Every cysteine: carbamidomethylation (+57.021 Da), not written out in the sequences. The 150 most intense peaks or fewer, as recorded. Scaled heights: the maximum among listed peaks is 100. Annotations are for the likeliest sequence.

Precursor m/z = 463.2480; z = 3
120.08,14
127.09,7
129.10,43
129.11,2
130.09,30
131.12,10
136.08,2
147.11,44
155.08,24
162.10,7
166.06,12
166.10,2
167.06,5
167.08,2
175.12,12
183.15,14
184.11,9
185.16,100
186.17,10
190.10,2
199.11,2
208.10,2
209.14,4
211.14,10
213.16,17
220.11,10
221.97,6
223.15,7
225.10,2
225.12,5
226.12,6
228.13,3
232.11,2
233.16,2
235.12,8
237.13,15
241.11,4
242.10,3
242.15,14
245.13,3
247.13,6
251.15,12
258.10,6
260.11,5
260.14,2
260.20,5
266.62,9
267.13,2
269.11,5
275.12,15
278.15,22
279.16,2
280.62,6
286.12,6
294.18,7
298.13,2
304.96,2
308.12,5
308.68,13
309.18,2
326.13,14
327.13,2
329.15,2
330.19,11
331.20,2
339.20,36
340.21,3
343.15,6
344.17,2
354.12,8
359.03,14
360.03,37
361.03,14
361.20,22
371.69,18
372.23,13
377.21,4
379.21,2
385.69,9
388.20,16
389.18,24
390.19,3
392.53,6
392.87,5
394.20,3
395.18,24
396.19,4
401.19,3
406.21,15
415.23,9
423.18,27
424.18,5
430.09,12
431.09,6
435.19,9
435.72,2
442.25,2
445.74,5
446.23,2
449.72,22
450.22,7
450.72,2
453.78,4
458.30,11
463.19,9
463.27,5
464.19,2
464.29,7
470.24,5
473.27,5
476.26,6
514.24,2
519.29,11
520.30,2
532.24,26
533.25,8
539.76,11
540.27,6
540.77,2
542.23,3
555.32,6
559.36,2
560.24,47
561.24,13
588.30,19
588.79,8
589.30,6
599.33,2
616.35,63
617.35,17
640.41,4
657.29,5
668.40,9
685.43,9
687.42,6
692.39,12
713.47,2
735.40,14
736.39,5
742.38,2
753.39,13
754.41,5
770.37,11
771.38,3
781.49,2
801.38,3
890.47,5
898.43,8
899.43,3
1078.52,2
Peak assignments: 147.11 (y1 +K); 278.15 (y2 +M); 406.21 (y3 +Q); 519.29 (y4 +I); 616.35 (y5 +P); 308.68 (y5 2+); 377.21 (y6 2+ +H); 890.47 (y7 +H); 445.74 (y7 2+); 1078.52 (y9 +GM); 539.76 (y9 2+); 588.30 (y10 2+ +P); 392.53 (y10 3+); 213.16 (b2 +VL); 129.10 (y1-H2O); 130.09 (y1-NH3); 260.14 (y2-H2O); 388.20 (y3-H2O); 389.18 (y3-NH3); 599.33 (y5-NH3); 185.16 (a2); 286.12 (int. PGM); 326.13 (int. GMH); 339.20 (int. PIQ); 423.18 (int. PGMH); 463.19 (int. GMHH); 470.24 (int. PIQM); 476.26 (int. HPIQ); 560.24 (int. PGMHH); 657.29 (int. PGMHHP); 186.17 (a2 M+1); 279.16 (y2 M+1); 309.18 (y5 2+ M+1); 327.13 (int. GMH M+1); 340.21 (int. PIQ M+1); 390.19 (y3-NH3 M+1); 392.87 (y10 3+ M+1); 424.18 (int. PGMH M+1); 446.23 (y7 2+ M+1); 464.19 (int. GMHH M+1); 520.30 (y4 M+1); 540.27 (y9 2+ M+1); 540.77 (y9 2+ M+2); 561.24 (int. PGMHH M+1); 617.35 (y5 M+1)
Putative peptide: VLPGMHHPIQMK, almost certain
Mods: none
Molecular formula: C62H102N18O14S2
Theoretical neutral mass: 1386.7264 Da
Cleavages seen: 9 of 11
From protein: CUGBP Elav-like family member 1 (Celf1, P28659)
Observed mass: 1386.722 Da
Order taken from the database: V1-L2, G4-M5

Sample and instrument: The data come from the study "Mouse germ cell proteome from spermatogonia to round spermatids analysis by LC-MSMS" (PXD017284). This one is from Mus musculus. Recorded for this sample: material: male germ cells; fraction: fraction 5. Protein digestion was performed with trypsin. The peptide ions were fragmented by HCD; the mass spectrometer was Q Exactive HF.